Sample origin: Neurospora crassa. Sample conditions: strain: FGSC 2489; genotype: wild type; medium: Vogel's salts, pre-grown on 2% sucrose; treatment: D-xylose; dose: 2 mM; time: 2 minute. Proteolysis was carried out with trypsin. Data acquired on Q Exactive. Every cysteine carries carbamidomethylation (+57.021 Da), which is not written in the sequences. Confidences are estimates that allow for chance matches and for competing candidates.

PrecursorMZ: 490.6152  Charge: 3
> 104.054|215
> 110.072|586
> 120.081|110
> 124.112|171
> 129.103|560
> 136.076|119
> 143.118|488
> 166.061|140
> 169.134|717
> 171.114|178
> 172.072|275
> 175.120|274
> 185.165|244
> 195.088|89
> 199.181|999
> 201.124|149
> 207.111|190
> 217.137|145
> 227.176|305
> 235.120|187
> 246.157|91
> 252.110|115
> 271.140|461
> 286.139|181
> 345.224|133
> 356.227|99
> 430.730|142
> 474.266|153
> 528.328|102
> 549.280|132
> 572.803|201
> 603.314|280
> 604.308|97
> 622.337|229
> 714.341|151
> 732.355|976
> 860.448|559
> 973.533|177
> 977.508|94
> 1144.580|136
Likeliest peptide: LLVGNLKEEEVAR
Estimated probability: 99%
Alternative assignments: none
Modified residues: none | Elemental formula: C64H112N18O21 | Monoisotopic mass: 1468.8249 Da | Intensity explained: 57% | Protein match: Valine--tRNA ligase, mitochondrial (cyt-20, P28350) | Protein's organism: Neurospora crassa | Residues whose order the peaks leave open: G4-N5
Peak assignments: y1 +R 175.120, y2 +A 246.157, y3 +V 345.224, y4 +E 474.266, y5 +E 603.314, y6 +E 732.355, y7 +K 860.448, y7^2+ 430.730, y8 +L 973.533, y10^2+ +GN 572.803, y11^2+ +V 622.337, b2 +LL 227.176, y6-H2O 714.341, a2 199.181, VA-CO internal 143.118, VA internal 171.114, GN internal 172.072, VGN internal 271.140